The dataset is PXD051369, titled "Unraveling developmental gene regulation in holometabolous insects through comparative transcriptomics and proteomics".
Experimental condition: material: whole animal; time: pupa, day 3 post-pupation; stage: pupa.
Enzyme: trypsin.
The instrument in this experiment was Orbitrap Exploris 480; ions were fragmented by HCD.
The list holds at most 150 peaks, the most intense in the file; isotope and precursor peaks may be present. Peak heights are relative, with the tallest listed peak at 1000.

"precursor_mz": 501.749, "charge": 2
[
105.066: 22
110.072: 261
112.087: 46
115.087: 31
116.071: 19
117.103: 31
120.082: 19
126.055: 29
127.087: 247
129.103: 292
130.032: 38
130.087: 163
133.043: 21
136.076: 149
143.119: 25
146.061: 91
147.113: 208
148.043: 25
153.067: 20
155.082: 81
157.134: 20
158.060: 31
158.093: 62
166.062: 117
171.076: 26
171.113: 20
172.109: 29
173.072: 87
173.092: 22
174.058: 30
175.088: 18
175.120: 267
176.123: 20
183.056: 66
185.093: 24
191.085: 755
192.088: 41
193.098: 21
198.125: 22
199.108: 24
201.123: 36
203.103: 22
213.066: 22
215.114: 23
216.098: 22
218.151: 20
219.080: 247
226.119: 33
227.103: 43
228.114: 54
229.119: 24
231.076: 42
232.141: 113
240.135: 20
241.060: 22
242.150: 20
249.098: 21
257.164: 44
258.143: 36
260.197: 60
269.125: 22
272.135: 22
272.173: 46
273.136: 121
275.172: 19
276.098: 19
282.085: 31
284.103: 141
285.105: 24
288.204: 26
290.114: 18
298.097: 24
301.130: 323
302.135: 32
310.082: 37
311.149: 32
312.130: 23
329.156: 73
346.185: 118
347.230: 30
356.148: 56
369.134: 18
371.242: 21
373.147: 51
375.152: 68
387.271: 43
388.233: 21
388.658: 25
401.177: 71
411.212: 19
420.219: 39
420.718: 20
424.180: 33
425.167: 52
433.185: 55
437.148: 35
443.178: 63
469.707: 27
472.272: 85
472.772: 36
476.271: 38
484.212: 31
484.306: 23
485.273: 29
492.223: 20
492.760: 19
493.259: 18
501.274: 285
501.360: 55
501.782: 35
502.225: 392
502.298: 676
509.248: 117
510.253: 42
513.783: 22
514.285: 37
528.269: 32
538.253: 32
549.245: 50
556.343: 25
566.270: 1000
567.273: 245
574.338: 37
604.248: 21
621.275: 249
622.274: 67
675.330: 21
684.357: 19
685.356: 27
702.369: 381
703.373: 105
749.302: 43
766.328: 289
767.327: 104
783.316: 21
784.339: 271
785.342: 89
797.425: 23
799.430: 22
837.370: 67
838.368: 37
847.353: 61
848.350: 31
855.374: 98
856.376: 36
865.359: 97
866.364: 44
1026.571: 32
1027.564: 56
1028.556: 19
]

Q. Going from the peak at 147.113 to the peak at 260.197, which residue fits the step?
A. A difference of 113.084 is observed; it matches leucine or isoleucine (L/I), residue mass 113.084.

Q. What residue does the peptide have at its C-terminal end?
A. Lysine (K)

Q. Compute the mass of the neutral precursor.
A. 1001.483 Da; that is (m/z − 1.00728) times 2.

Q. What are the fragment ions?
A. [(147.113, "y1+"), (260.197, "y2+"), (347.230, "y3+"), (476.271, "y4+"), (702.369, "y6+"), (420.219, "y7++"), (301.130, "b2+"), (129.103, "y1-H2O+"), (130.087, "y1-NH3+"), (684.357, "y6-H2O+"), (411.212, "y7-H2O++"), (273.136, "a2+"), (110.072, "immonium H"), (136.076, "immonium Y"), (302.135, "b2+ 13C"), (420.718, "y7++ 13C"), (703.373, "y6+ 13C")]

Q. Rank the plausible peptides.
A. YHPEESIK
Assignment confidence: confident

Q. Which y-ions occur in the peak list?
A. y1, y2, y3, y4, y6 and y7.

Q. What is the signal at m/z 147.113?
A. m/z 147.113 is labelled y1+, which refers to the last residue (K), charge 1+.